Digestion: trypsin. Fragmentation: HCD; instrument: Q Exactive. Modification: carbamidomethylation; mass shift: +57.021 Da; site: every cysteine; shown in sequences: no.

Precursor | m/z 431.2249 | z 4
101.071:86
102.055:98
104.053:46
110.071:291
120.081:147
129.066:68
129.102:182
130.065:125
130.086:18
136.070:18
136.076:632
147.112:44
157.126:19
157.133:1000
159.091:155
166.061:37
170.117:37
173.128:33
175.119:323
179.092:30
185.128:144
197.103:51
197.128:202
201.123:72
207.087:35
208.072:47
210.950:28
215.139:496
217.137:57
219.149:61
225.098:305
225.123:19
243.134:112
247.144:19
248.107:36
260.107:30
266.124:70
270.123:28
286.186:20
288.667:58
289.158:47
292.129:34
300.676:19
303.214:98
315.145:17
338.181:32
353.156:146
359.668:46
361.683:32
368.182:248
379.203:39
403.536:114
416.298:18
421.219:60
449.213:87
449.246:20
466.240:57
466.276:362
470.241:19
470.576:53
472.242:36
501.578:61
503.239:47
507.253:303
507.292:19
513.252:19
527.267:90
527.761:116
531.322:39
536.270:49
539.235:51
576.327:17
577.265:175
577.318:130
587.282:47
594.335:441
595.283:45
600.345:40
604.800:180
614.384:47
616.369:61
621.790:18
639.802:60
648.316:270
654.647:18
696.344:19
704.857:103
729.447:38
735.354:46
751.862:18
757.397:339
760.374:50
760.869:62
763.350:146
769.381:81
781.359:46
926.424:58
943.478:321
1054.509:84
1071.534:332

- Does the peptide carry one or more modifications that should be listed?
  None.

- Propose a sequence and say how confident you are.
  ALEISHQWYQYKR - 99%

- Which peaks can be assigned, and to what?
  101.071 imm(Q), 102.055 imm(E), 110.071 imm(H), 136.076 imm(Y), 157.133 a_2, 159.091 imm(W), 173.128 internal-IS-CO, 175.119 y_1, 185.128 b_2, 197.103 internal-SH-CO, 201.123 internal-IS, 207.087 internal-SH-H2O, 215.139 internal-LE-CO, 225.098 internal-SH, 225.123 internal-LE-H2O, 243.134 internal-LE, 266.124 internal-HQ, 286.186 y_2-NH3, 289.158 y_4-NH3++, 292.129 internal-YQ, 303.214 y_2, 315.145 internal-QW, 338.181 internal-ISH, 353.156 internal-SHQ, 379.203 y_5++, 403.536 y_8+++, 449.246 y_3-NH3, 466.240 internal-ISHQ, 466.276 y_3, 470.241 y_10+++, 472.242 y_6++, 513.252 y_11+++, 527.761 y_7-NH3++, 536.270 y_7++, 539.235 internal-SHQW, 576.327 y_4-H2O, 594.335 y_4, 604.800 y_8++, 639.802 y_9-NH3++, 648.316 y_9++, 696.344 y_10-NH3++, 704.857 y_10++, 757.397 y_5, 760.374 y_11-H2O++, 760.869 y_11-NH3++, 769.381 y_11++, 943.478 y_6, 1054.509 y_7-NH3, 1071.534 y_7

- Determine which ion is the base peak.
  The peak at m/z 157.133 is assigned to a_2, which represents the first 2 residues (AL), charge 1+, minus CO.